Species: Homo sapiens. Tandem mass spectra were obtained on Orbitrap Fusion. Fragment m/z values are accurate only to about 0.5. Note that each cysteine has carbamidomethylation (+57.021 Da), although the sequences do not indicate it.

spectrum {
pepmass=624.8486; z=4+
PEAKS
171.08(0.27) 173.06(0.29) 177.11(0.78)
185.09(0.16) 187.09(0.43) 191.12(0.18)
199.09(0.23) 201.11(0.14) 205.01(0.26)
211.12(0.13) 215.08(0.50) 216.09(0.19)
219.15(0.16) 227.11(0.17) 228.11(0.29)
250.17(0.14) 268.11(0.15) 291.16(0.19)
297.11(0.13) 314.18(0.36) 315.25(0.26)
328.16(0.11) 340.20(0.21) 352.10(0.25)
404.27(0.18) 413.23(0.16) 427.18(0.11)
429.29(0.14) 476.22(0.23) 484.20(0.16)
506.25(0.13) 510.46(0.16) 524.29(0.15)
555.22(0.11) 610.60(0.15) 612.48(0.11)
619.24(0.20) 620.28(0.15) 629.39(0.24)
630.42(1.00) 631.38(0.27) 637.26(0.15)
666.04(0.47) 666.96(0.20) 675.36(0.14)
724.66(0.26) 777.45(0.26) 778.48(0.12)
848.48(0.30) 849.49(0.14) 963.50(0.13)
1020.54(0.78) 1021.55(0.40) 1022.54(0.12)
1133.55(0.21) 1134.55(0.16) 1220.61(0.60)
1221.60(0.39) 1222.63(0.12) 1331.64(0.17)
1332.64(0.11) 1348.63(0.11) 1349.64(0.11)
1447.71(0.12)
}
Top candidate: GFFATLVDVVVQSLGDAFPELK(+8)K(+8)
How sure: 0.99
Modified residues: a heavy SILAC label on K22 and a heavy SILAC label on K23; Calculated mass: 2495.3647 Da; Mass error: +0.3 ppm; Matched intensity: 59%; Protein: Alanine--tRNA ligase, cytoplasmic (AARS1, P49588); Taxon: Homo sapiens
Fragment annotation: 291.16 y2, 404.27 y3, 630.42 y5, 777.45 y6, 848.48 y7, 963.50 y8, 1020.54 y9, 1133.55 y10, 1220.61 y11, 1348.63 y12, 675.36 y12++, 1447.71 y13, 724.66 y13++, 205.01 b2, 352.10 b3, 524.29 b5, 637.26 b6, 1331.64 y12-NH3, 666.04 y12-H2O++, 187.09 b2-H2O, 506.25 b5-H2O, 619.24 b6-H2O, 177.11 a2, 631.38 y5 isotope, 778.48 y6 isotope, 849.49 y7 isotope, 1021.55 y9 isotope, 1134.55 y10 isotope, 1221.60 y11 isotope, 1332.64 y12-NH3 isotope, 1349.64 y12 isotope